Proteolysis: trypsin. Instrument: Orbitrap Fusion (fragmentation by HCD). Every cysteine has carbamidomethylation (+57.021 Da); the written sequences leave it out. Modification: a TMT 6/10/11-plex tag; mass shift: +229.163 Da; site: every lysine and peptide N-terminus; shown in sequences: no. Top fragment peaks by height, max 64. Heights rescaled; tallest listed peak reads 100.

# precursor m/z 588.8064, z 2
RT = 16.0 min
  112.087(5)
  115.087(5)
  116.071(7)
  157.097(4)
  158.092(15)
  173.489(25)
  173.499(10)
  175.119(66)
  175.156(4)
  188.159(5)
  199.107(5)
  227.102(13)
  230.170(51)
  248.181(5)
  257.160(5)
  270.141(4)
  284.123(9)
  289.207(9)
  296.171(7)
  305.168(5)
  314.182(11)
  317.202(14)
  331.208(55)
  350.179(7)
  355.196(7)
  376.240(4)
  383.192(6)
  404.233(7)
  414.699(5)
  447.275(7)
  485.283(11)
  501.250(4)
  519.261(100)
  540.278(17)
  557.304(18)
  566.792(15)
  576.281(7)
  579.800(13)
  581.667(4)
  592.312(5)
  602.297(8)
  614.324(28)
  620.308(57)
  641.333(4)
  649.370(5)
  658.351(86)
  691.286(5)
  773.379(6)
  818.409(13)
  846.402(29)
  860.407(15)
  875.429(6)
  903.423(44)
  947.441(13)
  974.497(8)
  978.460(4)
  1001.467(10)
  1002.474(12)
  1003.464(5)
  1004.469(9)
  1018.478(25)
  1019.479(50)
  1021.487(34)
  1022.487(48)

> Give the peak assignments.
[(175.119, "y1 +R"), (658.351, "y6"), (773.379, "y7 +D"), (860.407, "y8 +S"), (317.202, "b1 +S"), (404.233, "b2 +S"), (519.261, "b3 +D"), (576.281, "b4 +G"), (158.092, "y1-NH3"), (501.250, "b3-H2O"), (289.207, "a1"), (376.240, "a2"), (579.800, "prec-H2O(2+)"), (284.123, "internal GEP"), (112.087, "Imm-R-NH3"), (230.170, "intact tag")]

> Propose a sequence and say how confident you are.
SSDGEPLSR
How sure: 98%

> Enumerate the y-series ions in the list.
y1, y6, y7 and y8.

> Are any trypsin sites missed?
No.